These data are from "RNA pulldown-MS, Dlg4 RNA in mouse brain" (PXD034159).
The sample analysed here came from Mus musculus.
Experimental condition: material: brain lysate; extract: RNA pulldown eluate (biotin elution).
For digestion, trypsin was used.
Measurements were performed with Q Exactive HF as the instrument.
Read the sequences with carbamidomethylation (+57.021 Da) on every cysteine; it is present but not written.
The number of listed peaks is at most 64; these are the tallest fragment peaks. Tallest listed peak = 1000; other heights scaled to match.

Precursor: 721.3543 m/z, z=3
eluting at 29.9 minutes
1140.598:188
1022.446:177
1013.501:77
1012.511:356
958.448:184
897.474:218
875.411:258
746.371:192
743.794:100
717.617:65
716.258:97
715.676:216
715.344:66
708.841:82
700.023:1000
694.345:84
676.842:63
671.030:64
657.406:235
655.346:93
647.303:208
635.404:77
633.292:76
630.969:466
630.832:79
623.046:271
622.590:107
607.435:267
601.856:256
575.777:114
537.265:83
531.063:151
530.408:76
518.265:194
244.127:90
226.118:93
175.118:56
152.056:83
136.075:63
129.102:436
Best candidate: RLQQELEDKM[+15.9949]EVEQQSR (prob. 0.99)
Theoretical neutral mass: 2161.0433 Da | Precursor mass error: -1.1 ppm | Intensity explained: 52% | Cleavages seen: 9 of 16 | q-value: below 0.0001 | Source protein: Unconventional myosin-XVIIIa (Myo18a, Q9JMH9) | Species: Mus musculus | Residues whose order the peaks leave open: R1-E5, L6-E7, Q14-S16
Fragment matches: y1 = 175.118 | y4 = 518.265 | y5 = 647.303 | y6 = 746.371 | y7 = 875.411 | y8 = 1022.446 | y9^2 = 575.777 | y10^2 = 633.292 | b5 = 655.346 | b7 = 897.474 | b8 = 1012.511 | b9 = 1140.598 | b11^2 = 708.841 | y8-CH4SO = 958.448 | precursor-CH4SO^3 = 700.023 | precursor-H2O^3 = 715.344 | precursor-NH3^3 = 715.676